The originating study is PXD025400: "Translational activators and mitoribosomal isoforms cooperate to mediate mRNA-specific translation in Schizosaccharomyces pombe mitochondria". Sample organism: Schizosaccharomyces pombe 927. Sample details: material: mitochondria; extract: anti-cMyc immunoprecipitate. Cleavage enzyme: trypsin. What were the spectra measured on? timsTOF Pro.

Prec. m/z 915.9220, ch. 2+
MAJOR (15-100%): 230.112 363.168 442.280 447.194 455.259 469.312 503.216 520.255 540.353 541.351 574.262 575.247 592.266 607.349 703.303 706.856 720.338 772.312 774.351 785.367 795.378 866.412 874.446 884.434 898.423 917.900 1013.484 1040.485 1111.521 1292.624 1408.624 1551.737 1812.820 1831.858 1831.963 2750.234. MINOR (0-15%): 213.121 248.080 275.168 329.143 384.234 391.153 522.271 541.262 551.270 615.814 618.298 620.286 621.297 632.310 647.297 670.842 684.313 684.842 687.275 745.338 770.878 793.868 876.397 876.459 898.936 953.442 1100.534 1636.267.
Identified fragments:
* 275.168 = y2+ +QK
* 520.255 = y4+ +NM
* 795.378 = y6+ +FQ
* 866.412 = y7+ +A
* 953.442 = y8+ +S
* 1040.485 = y9+ +S
* 1111.521 = y10+ +A
* 620.286 = y11++ +Q
* 684.313 = y12++ +Q
* 230.112 = b2+ +QT
* 592.266 = b5+ +SFQ
* 720.338 = b6+ +Q
* 503.216 = y4-NH3+
* 447.194 = b4-NH3+
* 574.262 = b5-H2O+
* 575.247 = b5-NH3+
* 703.303 = b6-NH3+
* 774.351 = b7-NH3+
* 1408.624 = b13-NH3+
Best match: QTSFQQASSAFQNMQK - 99%
Elemental formula: C77H119N23O27S
Monoisotopic mass: 1829.8366 Da
Cleavages seen: 10 of 15
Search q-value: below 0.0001
Taxon: Schizosaccharomyces pombe